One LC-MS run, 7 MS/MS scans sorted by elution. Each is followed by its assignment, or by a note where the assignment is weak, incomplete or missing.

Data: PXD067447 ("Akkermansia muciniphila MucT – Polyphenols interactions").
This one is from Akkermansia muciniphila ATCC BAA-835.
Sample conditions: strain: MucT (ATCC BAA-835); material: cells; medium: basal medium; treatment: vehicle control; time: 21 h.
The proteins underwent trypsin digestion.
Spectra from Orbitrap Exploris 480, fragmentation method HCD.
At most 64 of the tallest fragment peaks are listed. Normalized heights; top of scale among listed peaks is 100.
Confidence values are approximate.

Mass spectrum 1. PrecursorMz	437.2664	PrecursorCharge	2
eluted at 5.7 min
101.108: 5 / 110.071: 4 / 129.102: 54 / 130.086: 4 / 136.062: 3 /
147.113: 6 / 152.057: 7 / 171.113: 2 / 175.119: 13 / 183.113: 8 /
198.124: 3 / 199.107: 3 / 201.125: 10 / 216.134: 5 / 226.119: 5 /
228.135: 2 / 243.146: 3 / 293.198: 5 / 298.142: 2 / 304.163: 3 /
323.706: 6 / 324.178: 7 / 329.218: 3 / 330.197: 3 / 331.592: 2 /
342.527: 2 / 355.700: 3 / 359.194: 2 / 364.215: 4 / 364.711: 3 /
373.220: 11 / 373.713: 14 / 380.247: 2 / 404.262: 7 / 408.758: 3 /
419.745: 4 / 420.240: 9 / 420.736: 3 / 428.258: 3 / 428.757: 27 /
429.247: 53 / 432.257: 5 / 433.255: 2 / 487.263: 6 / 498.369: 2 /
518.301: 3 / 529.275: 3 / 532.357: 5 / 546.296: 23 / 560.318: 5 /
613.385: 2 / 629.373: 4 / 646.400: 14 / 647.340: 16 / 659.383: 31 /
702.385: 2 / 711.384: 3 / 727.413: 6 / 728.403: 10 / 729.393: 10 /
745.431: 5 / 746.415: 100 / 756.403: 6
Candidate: unassigned
Observed mass: 872.518 Da

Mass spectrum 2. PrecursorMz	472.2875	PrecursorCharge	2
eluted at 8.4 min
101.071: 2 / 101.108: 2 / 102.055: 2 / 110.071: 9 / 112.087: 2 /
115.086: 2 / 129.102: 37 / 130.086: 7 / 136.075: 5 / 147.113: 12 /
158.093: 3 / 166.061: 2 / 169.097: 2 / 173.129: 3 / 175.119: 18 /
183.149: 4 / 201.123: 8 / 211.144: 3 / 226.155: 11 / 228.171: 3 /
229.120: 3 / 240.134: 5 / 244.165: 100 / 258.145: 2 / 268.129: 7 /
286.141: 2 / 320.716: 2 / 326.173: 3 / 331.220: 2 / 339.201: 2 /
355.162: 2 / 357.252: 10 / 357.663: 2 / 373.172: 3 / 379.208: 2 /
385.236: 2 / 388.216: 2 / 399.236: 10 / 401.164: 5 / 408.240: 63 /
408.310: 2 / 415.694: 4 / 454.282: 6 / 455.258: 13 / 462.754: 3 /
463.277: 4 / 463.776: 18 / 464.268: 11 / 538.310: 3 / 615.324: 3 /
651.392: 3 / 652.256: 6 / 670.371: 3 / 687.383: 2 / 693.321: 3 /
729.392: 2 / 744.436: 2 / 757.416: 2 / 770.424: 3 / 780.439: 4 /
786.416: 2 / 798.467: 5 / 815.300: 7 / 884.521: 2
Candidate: no confident match
Observed mass: 942.560 Da

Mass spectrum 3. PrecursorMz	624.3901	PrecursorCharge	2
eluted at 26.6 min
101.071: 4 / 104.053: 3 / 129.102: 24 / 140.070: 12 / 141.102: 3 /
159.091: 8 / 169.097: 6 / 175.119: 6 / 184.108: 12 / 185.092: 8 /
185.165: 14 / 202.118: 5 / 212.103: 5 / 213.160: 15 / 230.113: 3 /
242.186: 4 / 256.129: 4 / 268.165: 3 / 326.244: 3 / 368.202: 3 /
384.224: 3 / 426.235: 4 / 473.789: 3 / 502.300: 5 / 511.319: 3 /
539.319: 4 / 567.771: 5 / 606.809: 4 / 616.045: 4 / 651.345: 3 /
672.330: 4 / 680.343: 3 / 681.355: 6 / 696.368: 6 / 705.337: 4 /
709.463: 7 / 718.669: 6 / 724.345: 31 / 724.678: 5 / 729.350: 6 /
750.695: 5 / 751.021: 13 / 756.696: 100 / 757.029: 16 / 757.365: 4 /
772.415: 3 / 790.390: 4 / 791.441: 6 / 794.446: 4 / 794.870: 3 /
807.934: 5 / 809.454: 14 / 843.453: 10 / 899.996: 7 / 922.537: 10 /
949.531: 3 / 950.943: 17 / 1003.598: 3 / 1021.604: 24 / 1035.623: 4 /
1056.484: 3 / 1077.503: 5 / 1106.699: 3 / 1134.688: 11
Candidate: unidentified
Observed mass: 1246.766 Da

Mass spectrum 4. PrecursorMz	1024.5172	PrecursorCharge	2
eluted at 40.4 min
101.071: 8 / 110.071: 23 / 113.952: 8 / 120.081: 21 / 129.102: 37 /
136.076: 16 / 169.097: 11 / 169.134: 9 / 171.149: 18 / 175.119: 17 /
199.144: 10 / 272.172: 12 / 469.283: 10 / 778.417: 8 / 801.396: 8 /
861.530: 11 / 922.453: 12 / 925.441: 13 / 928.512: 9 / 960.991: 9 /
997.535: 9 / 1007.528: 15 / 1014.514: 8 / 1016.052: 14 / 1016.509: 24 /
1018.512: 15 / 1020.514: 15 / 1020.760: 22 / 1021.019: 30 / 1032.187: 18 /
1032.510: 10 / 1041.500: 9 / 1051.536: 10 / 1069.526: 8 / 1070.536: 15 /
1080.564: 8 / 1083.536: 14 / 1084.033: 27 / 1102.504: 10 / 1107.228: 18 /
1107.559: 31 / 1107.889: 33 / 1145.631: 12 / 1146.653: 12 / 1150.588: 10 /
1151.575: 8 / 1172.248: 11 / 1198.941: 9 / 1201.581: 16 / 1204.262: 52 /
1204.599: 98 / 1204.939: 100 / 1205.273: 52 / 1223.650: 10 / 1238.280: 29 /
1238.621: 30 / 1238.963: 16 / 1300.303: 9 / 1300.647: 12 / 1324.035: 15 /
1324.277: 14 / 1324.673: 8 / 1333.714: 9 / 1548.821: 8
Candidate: not identified
Observed mass: 2047.020 Da

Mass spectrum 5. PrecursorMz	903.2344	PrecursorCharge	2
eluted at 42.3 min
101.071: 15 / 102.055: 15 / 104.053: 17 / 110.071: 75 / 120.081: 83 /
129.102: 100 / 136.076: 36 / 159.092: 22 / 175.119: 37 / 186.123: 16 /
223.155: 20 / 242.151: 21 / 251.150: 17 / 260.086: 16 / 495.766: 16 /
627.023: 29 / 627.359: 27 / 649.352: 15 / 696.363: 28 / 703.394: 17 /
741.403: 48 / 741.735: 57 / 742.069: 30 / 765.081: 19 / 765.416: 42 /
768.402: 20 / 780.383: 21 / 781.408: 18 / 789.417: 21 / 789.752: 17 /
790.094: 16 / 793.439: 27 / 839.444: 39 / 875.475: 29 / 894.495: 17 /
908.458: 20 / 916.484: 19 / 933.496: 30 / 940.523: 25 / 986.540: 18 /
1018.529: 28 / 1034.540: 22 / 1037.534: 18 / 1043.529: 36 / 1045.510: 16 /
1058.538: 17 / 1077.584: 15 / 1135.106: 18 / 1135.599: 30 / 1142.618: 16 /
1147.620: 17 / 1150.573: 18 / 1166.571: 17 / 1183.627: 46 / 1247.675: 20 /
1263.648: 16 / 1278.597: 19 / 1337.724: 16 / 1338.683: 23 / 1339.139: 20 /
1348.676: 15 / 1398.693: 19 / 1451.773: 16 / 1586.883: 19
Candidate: no reliable match
Observed mass: 1804.454 Da

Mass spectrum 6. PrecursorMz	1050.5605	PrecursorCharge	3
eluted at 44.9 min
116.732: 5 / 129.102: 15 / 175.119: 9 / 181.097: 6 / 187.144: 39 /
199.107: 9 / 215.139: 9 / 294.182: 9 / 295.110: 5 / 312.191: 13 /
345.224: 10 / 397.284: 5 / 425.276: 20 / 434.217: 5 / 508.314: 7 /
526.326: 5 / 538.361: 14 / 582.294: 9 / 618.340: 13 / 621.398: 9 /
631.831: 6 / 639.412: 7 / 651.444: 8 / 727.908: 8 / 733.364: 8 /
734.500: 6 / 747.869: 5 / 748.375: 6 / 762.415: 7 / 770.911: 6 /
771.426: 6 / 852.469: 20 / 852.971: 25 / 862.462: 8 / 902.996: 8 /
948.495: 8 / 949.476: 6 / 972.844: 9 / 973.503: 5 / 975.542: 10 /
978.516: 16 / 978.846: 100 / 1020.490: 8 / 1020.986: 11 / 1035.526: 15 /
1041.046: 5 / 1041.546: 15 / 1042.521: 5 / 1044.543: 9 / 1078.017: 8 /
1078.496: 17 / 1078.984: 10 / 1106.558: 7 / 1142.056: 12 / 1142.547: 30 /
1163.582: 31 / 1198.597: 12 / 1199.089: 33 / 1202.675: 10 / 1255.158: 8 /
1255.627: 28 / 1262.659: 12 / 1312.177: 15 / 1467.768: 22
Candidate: unknown
Observed mass: 3148.660 Da
Several fragments fit a peptide of similar m/z: TIPTLLIIKDGEIMDTMVGASSKDAIMQR, 3+, precursor 1049.89. Ions: 175.119 = y1 | 215.139 = b2 | 312.191 = b3 | 434.217 = y3 | 526.326 = b5 | 618.340 = y5 | 639.412 = b6 | 733.364 = y6 | 948.495 = y8 | 1035.526 = y9 | 1106.558 = y10 | 1163.582 = y11 | 1262.659 = y12

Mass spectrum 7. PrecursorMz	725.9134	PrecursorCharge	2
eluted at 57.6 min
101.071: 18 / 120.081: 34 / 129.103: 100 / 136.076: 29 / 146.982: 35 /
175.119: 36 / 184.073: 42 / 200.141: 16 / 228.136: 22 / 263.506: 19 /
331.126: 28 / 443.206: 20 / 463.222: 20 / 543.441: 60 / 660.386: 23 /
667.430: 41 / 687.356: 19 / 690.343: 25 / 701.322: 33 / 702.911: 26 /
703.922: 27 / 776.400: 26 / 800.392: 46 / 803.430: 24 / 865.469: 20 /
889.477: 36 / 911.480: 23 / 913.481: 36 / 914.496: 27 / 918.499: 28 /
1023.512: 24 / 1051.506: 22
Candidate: no peptide assigned
Observed mass: 1449.812 Da